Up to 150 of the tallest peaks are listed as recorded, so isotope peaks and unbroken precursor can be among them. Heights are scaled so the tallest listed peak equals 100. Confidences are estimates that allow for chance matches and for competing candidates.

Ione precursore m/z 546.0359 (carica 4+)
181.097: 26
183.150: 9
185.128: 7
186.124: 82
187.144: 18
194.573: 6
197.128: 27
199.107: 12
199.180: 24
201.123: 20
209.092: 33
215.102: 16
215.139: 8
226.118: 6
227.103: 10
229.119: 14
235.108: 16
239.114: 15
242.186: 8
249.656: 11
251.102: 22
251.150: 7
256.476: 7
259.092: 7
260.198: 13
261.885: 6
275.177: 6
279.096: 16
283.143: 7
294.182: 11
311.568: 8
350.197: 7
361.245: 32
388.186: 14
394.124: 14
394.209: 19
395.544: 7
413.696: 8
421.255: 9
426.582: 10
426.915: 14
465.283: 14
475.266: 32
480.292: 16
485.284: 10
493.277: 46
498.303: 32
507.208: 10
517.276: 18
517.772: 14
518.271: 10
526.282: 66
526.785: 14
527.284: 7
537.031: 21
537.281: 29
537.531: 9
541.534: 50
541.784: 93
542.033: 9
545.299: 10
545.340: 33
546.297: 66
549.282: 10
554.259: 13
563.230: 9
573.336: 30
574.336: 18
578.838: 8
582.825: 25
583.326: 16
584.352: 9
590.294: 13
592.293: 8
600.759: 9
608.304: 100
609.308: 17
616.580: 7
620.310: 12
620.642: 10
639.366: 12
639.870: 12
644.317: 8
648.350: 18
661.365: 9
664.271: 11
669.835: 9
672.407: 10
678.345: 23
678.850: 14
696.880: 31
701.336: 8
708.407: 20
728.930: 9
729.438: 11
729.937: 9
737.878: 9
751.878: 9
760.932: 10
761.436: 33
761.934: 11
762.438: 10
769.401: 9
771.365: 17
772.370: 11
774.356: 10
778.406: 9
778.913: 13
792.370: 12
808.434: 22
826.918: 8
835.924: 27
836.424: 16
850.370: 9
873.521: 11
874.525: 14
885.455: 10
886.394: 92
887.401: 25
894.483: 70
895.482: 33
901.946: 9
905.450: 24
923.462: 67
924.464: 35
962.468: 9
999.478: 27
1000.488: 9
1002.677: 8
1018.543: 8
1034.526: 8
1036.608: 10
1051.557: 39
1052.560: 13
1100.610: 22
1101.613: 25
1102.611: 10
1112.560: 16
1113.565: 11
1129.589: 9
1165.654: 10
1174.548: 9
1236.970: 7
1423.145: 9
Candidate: EPGKVDYDLIKDFYHTIK, probability 99%
Calculated mass: 2180.1154 Da; Protein: RNA polymerase sigma-70 factor, ECF subfamily (CT0648, Q8KEN8); Residues: 90-107; Taxon: Chlorobaculum tepidum; Measured neutral mass: 2180.114 Da
Marked peaks:
| m/z | ion |
|---|---|
| 186.124 | int. GK |
| 187.144 | int. TI-CO |
| 197.128 | int. TI-H2O |
| 199.107 | a2 |
| 201.123 | int. DL-CO |
| 209.092 | b2-H2O |
| 215.102 | int. VD |
| 215.139 | int. TI |
| 227.103 | b2 |
| 229.119 | int. DL |
| 239.114 | int. HT |
| 242.186 | y2-H2O |
| 249.656 | y4²⁺ |
| 251.102 | int. DY-CO |
| 260.198 | y2 |
| 279.096 | int. DY |
| 361.245 | y3 |
| 394.124 | int. DYD |
| 394.209 | b4-H2O |
| 426.582 | y10³⁺ |
| 426.915 | y10³⁺ iso1 |
| 480.292 | y4-H2O |
| 493.277 | b5-H2O |
| 498.303 | y4 |
| 507.208 | int. DYDL |
| 517.276 | y8-H2O²⁺ |
| 517.772 | y8-NH3²⁺ |
| 518.271 | y8-NH3²⁺ iso1 |
| 526.282 | y8²⁺ |
| 526.785 | y8²⁺ iso1 |
| 527.284 | y8²⁺ iso2 |
| 541.534 | precursor-H2O⁴⁺ |
| 541.784 | precursor-NH3⁴⁺ |
| 542.033 | precursor-NH3⁴⁺ iso1 |
| 554.259 | int. KDFY |
| 582.825 | y9²⁺ |
| 583.326 | y9²⁺ iso1 |
| 608.304 | b6-H2O |
| 609.308 | b6-H2O iso1 |
| 639.366 | y10²⁺ |
| 639.870 | y10²⁺ iso1 |
| 661.365 | y5 |
| 678.345 | b12-H2O²⁺ |
| 678.850 | b12-H2O²⁺ iso1 |
| 696.880 | y11²⁺ |
| 751.878 | b13-H2O²⁺ |
| 769.401 | y12-H2O²⁺ |
| 771.365 | b7-H2O |
| 772.370 | b7-H2O iso1 |
| 778.406 | y12²⁺ |
| 778.913 | y12²⁺ iso1 |
| 808.434 | y6 |
| 826.918 | y13-H2O²⁺ |
| 835.924 | y13²⁺ |
| 836.424 | y13²⁺ iso1 |
| 885.455 | y14²⁺ |
| 886.394 | b8-H2O |
| 887.401 | b8-H2O iso1 |
| 901.946 | b15-H2O²⁺ |
| 905.450 | y7-H2O |
| 923.462 | y7 |
| 924.464 | y7 iso1 |
| 999.478 | b9-H2O |
| 1000.488 | b9-H2O iso1 |
| 1034.526 | y8-NH3 |
| 1051.557 | y8 |
| 1052.560 | y8 iso1 |
| 1112.560 | b10-H2O |
| 1113.565 | b10-H2O iso1 |
Probable second peptide in the scan: LGILHPEIIVM(ox)QVR [z=3] - y4 549.282, y5 648.350, y6 761.436, b8 873.521, y9 1100.610

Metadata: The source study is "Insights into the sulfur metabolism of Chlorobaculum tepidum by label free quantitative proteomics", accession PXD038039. The sample was obtained from Chlorobaculum tepidum TLS. Sample conditions: material: whole cell lysate; time: 20 hours post incubation. Digest: trypsin. Which fragmentation method? HCD.